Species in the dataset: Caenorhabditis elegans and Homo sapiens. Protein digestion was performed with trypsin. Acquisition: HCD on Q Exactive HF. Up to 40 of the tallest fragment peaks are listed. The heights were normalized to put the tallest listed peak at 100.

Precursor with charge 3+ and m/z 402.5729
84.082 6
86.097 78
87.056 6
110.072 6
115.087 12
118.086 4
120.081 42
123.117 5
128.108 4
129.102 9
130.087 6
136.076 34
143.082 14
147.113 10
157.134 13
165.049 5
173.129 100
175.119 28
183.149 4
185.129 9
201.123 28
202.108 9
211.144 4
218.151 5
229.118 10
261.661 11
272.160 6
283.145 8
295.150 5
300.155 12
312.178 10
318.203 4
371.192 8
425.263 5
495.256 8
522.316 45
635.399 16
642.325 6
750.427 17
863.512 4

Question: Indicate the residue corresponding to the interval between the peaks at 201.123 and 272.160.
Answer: The difference is 71.037, which corresponds to alanine (A), residue mass 71.037.

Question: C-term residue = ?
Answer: Arginine (R).

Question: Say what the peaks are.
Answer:
  175.12 y1
  312.18 y2
  425.26 y3
  522.32 y4
  261.66 y4++
  635.40 y5
  318.20 y5++
  750.43 y6
  863.51 y7
  201.12 b2
  272.16 b3
  295.15 y2-NH3
  173.13 a2
  115.09 int. AA-CO
  143.08 int. AA
  157.13 int. LA-CO
  183.15 int. LP-CO
  185.13 int. LA
  211.14 int. LP
  229.12 int. LD
  300.16 int. ALD
  371.19 int. AALD
  86.10 imm L/I
  110.07 imm H

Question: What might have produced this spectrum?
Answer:
* SLAALDLPIHR (99%)

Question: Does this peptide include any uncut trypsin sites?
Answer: There are none.

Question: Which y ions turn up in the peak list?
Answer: y1, y2, y3, y4, y5, y6 and y7.

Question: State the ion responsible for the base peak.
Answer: m/z: 173.129 | Ion: a2 | Description: the first 2 residues (SL), charge 1+, minus CO